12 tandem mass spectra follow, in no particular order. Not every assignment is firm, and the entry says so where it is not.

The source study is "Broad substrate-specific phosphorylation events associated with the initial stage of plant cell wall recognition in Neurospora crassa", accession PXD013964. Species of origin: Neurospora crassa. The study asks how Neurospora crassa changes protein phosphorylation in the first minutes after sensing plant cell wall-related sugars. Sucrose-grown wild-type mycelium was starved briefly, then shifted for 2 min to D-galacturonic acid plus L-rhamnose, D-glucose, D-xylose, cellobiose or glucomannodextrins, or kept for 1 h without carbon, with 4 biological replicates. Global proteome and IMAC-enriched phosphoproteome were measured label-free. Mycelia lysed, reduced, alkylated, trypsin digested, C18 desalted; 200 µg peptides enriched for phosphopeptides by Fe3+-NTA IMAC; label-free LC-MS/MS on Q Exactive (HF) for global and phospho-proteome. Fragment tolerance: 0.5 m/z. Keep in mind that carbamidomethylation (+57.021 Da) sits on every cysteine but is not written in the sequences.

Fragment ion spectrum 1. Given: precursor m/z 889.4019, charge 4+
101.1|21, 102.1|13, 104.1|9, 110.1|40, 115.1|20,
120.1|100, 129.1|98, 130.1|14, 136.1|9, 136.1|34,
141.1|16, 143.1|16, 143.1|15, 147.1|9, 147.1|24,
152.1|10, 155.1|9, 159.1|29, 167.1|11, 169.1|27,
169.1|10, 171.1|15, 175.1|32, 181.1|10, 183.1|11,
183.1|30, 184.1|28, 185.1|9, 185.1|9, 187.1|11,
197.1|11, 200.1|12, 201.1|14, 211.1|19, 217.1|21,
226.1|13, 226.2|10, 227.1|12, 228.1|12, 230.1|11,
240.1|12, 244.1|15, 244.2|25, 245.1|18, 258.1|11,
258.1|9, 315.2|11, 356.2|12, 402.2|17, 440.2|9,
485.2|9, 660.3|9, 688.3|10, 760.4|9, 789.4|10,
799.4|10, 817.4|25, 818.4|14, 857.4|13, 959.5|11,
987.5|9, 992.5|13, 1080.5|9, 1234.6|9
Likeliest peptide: no peptide assigned

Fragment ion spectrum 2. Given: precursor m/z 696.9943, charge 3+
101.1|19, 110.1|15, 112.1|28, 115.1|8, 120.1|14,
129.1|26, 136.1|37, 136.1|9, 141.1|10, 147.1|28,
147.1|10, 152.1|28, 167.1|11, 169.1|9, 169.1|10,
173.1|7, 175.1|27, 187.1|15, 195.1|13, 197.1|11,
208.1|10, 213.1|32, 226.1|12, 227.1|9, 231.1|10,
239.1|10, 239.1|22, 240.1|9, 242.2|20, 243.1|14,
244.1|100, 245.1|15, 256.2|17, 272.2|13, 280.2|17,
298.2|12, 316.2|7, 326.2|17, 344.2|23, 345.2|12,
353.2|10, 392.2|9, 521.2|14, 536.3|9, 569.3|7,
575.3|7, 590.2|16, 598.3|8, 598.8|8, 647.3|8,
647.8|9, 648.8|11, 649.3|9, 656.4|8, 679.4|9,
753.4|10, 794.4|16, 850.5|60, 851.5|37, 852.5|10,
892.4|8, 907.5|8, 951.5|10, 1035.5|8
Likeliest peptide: LIAT(ph)CRKGGTTTFIFS(ph)R, probability 30%; LIAT(ph)CRKGGTTT(ph)FIFSR, probability 20%; LIAT(ph)CRKGGTT(ph)TFIFSR, probability 20%; LIATCRKGGT(ph)TTFIFS(ph)R, probability 5%
Same sequence; the site is what is uncertain.
Fragment annotation under the best match:
- 120.1: imm(F)
- 175.1: y1
- 244.1: y2-H3PO4
- 280.2: b3-H2O
- 298.2: b3
- 598.8: y11-H3PO4++
- 647.8: y11++
- 850.5: y6
- 851.5: y6 isotope
- 951.5: y7
- 1035.5: y8-NH3

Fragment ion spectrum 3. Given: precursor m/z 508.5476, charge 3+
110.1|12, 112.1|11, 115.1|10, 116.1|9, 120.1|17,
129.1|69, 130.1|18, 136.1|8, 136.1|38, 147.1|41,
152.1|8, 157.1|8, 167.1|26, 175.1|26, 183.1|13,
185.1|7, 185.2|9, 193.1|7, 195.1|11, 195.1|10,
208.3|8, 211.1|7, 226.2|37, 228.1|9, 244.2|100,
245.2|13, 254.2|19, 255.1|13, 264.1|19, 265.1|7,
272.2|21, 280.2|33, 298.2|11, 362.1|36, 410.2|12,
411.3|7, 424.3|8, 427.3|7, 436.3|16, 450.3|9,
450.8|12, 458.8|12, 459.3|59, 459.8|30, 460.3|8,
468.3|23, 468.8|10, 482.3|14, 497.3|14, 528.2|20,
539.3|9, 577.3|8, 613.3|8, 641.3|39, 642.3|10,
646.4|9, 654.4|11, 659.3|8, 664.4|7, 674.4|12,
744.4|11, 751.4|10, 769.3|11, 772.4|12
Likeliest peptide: DS(ph)QVS(ph)SM(ox)AKLGPK, probability 85%; DS(ph)QVSS(ph)M(ox)AKLGPK, probability 10%
Same sequence; the site is what is uncertain.
Monoisotopic mass: 1522.6140 Da
Matched intensity: 25%
Residues whose order the peaks leave open: D1-S5, S6-M7, A8-G11
Fragment annotation under the best match:
- 129.1: y1-H2O
- 147.1: y1
- 185.1: b2-H3PO4
- 226.2: y2-H2O
- 244.2: y2
- 424.3: y8++
- 613.3: y6
- 659.3: b5-H2O

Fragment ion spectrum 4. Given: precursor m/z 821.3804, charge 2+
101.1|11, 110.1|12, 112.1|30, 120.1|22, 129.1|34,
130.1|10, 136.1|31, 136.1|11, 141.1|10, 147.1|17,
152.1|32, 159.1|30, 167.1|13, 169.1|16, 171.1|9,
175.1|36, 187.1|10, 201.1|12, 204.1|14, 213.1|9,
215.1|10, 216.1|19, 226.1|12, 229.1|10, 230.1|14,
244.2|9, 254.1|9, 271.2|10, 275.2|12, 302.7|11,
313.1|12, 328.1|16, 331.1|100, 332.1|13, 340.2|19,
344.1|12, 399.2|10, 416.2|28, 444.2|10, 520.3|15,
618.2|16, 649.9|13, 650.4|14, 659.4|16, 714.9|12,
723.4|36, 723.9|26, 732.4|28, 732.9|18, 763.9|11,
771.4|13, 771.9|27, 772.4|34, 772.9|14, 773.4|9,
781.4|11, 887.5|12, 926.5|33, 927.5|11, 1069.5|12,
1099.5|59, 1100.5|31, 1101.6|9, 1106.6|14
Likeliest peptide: M(ox)LT(ph)TTPYLT(ph)IRR, probability 30%; M(ox)LTTT(ph)PYLT(ph)IRR, probability 25%; M(ox)LTT(ph)TPYLT(ph)IRR, probability 10%; M(ox)LTTTPY(ph)LT(ph)IRR, probability 5%
Same sequence; the site is what is uncertain.
Fragment annotation under the best match:
- 120.1: a1
- 136.1: imm(Y)
- 175.1: y1
- 313.1: y2-H2O
- 331.1: y2
- 344.1: b3-H3PO4
- 444.2: y3
- 723.4: b6-H2O
- 772.4: parent-H3PO4++
- 1099.5: y8
- 1100.5: y8 isotope

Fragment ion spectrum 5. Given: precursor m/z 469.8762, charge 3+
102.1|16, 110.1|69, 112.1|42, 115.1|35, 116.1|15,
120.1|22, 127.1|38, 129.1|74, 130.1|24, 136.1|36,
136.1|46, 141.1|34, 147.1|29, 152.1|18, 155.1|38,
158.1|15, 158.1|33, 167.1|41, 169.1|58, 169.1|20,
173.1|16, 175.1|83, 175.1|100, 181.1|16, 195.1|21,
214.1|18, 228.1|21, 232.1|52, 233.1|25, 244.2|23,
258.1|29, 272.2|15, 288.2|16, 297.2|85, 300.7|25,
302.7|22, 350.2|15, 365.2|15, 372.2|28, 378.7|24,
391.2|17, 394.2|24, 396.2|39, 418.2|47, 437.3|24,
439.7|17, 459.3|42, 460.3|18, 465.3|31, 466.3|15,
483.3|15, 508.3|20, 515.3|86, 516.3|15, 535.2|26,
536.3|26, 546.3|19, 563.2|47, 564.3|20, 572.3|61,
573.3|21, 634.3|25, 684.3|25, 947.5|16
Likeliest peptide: no confident match

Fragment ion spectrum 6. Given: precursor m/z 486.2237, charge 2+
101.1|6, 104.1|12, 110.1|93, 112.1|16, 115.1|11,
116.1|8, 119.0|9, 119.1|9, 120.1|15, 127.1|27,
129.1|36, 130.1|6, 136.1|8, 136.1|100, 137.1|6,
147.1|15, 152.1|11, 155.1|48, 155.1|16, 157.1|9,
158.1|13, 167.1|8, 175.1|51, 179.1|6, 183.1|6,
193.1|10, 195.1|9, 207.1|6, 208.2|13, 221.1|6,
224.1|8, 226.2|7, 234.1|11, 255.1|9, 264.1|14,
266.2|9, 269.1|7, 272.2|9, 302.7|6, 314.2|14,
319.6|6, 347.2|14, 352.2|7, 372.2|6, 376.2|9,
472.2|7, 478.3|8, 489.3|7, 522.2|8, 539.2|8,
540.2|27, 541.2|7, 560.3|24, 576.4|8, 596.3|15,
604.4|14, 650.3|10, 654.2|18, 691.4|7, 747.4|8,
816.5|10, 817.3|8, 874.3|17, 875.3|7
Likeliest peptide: not identified

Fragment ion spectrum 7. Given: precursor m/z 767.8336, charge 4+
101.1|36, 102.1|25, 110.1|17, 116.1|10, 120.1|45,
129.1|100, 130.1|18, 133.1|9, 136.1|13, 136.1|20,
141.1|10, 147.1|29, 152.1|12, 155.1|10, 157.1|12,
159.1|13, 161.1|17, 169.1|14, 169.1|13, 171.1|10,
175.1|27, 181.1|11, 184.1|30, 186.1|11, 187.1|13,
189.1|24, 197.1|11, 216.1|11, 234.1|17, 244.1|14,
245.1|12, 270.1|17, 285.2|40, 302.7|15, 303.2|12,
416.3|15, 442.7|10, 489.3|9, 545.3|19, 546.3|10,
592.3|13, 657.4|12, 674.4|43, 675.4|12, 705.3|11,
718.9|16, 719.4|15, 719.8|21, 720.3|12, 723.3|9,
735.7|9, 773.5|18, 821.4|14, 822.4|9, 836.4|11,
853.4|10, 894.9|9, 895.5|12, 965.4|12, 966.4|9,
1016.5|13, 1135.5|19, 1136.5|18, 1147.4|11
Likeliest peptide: no reliable match

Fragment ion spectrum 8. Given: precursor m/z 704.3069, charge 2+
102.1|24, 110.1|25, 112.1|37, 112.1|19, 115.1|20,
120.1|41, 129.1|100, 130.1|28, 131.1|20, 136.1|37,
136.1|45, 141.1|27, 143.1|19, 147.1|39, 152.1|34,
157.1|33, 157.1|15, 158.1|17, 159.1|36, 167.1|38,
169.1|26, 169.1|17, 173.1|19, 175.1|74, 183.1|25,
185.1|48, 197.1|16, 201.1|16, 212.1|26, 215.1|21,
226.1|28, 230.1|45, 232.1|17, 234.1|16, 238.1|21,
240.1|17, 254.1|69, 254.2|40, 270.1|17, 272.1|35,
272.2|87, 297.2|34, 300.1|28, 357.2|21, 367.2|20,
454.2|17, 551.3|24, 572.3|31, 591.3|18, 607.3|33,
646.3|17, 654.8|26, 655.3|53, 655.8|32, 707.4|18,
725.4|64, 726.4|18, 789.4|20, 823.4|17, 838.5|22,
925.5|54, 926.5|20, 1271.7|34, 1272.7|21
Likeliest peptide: AS(ph)PM(ox)SLVLQGT(ph)K, probability 70%; ASPM(ox)S(ph)LVLQGT(ph)K, probability 15%
Same sequence; the site is what is uncertain.
Fragment annotation under the best match:
- 129.1: y1-H2O
- 141.1: b2-H3PO4
- 147.1: y1
- 230.1: y2-H3PO4
- 238.1: b3-H3PO4
- 367.2: y3-H2O
- 655.3: parent-H3PO4++
- 707.4: y6-H2O
- 725.4: y6
- 726.4: y6 isotope
- 838.5: y7
- 925.5: y8
- 926.5: y8 isotope

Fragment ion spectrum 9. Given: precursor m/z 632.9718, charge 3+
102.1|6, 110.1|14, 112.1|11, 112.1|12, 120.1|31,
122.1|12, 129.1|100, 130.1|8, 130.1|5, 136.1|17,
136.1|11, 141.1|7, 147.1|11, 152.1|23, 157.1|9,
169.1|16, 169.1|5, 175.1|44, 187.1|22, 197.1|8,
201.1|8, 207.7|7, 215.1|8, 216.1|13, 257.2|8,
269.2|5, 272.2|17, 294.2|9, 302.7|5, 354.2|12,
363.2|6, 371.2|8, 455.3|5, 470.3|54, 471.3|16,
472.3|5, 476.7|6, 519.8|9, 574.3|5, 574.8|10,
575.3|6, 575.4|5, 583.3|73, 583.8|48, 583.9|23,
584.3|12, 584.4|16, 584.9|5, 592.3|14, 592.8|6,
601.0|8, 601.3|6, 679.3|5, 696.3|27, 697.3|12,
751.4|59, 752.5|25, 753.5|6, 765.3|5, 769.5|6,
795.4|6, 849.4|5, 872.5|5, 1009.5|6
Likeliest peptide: unassigned

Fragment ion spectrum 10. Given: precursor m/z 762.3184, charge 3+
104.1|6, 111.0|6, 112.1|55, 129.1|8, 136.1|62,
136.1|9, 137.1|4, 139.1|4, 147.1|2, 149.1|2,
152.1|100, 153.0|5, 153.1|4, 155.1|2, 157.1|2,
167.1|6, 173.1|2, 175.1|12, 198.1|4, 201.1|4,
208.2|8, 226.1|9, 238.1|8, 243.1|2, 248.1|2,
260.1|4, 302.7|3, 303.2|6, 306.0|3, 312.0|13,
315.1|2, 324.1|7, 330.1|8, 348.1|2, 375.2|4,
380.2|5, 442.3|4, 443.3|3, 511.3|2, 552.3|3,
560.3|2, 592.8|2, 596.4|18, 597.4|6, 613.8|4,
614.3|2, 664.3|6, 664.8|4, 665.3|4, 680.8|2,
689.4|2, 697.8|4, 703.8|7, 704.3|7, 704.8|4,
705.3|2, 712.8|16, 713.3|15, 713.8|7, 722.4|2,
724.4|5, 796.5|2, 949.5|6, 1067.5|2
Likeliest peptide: no confident match

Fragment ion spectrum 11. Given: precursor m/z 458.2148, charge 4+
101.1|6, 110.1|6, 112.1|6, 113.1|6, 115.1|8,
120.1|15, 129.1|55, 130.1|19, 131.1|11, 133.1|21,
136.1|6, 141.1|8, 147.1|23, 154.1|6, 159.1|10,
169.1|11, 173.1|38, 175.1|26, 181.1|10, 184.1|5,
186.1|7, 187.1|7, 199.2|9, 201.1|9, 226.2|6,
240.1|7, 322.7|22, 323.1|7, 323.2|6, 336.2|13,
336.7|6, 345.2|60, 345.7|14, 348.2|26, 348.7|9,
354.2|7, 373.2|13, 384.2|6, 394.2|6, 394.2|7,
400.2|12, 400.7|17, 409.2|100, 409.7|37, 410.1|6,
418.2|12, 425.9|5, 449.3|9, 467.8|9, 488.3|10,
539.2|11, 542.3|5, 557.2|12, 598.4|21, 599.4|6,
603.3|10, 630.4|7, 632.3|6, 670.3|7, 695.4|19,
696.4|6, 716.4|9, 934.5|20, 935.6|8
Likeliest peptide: none found

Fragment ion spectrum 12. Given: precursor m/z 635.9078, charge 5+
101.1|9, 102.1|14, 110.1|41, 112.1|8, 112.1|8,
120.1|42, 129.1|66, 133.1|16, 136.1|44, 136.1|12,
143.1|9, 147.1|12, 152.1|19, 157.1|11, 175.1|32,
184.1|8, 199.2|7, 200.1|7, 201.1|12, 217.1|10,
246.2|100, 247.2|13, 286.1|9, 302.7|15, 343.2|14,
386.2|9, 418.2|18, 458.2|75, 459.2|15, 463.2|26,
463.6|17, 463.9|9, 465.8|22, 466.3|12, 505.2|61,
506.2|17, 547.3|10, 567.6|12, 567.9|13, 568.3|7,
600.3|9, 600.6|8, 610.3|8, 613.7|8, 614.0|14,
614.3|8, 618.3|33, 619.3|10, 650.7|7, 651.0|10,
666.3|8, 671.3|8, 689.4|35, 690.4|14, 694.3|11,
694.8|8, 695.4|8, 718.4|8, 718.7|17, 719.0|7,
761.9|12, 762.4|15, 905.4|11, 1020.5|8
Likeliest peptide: not identified